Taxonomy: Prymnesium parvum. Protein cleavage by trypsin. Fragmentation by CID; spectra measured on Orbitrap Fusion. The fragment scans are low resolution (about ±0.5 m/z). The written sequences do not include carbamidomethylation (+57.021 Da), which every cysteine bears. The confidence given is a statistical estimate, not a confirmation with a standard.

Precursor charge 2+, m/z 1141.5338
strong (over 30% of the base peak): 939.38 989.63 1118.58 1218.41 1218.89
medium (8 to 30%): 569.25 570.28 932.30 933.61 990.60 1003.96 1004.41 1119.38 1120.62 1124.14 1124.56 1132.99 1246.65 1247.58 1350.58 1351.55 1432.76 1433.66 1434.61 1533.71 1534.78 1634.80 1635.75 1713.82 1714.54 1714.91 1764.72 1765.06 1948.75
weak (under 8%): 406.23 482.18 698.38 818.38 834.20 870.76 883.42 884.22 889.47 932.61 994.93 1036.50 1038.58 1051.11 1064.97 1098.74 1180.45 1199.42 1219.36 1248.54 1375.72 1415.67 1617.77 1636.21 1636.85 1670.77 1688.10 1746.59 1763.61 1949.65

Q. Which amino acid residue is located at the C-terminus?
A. Lysine (K).

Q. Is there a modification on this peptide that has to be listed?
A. No modifications to list.

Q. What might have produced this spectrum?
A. YIEIETTGEKGESFESFTSK
Confidence in the match: 99%

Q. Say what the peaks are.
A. 406.23 [b3], 482.18 [y4], 569.25 [y5], 698.38 [y6], 889.47 [b8-H2O], 932.30 [y8], 939.38 [y17++], 1003.96 [y18++], 1036.50 [b9], 1051.11 [y19-H2O++], 1118.58 [y10], 1119.38 [y10 M+1], 1246.65 [y11], 1350.58 [b12], 1351.55 [b12 M+1], 1375.72 [y12], 1415.67 [y13-NH3], 1432.76 [y13], 1533.71 [y14], 1617.77 [y15-NH3], 1634.80 [y15], 1713.82 [b15], 1763.61 [y16]